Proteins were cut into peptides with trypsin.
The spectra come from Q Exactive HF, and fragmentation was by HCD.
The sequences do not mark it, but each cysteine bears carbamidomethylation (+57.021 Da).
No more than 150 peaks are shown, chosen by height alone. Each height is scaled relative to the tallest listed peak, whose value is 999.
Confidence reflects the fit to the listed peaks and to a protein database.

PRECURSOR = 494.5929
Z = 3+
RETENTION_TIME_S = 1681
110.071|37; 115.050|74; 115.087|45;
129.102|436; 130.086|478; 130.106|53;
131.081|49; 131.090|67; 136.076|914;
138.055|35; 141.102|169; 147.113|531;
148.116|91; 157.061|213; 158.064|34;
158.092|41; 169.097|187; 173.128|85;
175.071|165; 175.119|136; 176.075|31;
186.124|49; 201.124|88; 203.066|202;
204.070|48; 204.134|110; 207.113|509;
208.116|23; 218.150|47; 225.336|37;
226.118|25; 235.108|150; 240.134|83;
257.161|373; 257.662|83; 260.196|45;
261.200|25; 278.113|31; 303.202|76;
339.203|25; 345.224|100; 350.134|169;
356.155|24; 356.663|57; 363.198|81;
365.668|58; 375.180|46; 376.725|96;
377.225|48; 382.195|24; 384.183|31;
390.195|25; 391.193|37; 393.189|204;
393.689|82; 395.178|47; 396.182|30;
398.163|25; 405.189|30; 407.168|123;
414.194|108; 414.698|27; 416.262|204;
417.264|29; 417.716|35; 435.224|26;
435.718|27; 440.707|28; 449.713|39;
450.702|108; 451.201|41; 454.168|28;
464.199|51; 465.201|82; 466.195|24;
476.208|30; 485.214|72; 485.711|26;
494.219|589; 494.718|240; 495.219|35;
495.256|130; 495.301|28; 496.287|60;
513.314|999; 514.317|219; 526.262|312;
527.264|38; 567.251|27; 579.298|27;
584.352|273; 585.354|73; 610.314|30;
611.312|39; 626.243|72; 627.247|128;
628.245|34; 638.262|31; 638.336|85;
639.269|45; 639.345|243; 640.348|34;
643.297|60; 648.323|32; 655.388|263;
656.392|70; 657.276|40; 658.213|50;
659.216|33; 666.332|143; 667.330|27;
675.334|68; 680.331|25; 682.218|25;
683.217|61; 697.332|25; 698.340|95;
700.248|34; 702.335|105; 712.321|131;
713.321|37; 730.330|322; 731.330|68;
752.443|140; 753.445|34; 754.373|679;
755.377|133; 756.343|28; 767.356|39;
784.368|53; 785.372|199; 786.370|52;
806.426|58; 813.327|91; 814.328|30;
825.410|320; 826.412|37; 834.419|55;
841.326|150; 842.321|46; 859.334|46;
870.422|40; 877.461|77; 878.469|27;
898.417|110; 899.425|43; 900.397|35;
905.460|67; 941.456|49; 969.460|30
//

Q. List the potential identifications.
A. AM(ox)RPGGGSPAAPAGLR (very strong, 99%)

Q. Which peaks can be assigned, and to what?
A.
ion	m/z
y1-NH3	158.092
y1	175.119
int. PAG	226.118
int. PAA	240.134
y5++	257.161
y5++ 13C	257.662
int. PAGL	339.203
y3	345.224
int. PGGGS	356.155
b8-H2O++	356.663
b8++	365.668
b3	375.180
y8++	376.725
y8++ 13C	377.225
b9-H2O++	405.189
b9++	414.194
b9++ 13C	414.698
y4	416.262
y4 13C	417.264
b10-H2O++	440.707
b10++	449.713
y5-NH3	496.287
y5	513.314
y5 13C	514.317
b7-CH4SO	579.298
y6	584.352
y6 13C	585.354
b7	643.297
y7	655.388
y7 13C	656.392
b8-CH4SO	666.332
b8-CH4SO 13C	667.330
a8	702.335
b8-H2O	712.321
b8-H2O 13C	713.321
b8	730.330
b8 13C	731.330
y8	752.443
y8 13C	753.445
b10-CH4SO	834.419
a10	870.422
b10	898.417
b10 13C	899.425
b11-CH4SO	905.460
a11	941.456
b11	969.460